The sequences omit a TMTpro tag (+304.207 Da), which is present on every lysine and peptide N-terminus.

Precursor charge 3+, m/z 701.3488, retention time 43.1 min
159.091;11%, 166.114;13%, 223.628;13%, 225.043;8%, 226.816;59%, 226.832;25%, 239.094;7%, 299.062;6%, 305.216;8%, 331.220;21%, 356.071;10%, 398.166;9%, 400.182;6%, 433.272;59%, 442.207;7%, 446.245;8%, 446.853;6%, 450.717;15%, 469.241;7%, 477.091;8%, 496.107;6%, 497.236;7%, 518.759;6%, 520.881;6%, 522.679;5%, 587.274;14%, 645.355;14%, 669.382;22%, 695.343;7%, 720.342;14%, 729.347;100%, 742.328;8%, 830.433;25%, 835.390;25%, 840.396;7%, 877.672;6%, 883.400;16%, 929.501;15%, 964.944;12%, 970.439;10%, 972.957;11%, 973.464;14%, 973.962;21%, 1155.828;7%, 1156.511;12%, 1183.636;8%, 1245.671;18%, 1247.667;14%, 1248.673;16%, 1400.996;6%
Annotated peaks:
729.347,y12 2+
433.272,b1
830.433,b5
835.390,y14 2+
331.220,y2
883.400,y7-NH3
929.501,b6
450.717,y7 2+
587.274,y9 2+
645.355,b3
720.342,y12-H2O 2+
166.114,y2 2+
223.628,y3 2+
1156.511,y9-NH3
159.091,W immonium
970.439,y8-NH3
398.166,int PN(deam)GQ
305.216,whole tag
446.245,y3
497.236,int PN(deam)GQV
695.343,p-H2O 3+
442.207,y7-NH3 2+
400.182,int N(deam)GQV
Best match: QPN(deam)GQVWSPQNDDRR
Probability correct: 0.99
Theoretical neutral mass: 2101.0262 Da
Mass error: -0.8 ppm
Bonds covered: 7 of 14
Observed mass: 2101.025 Da

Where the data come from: Proteins were subjected to digestion with trypsin. The measurements were made on Orbitrap Fusion Lumos.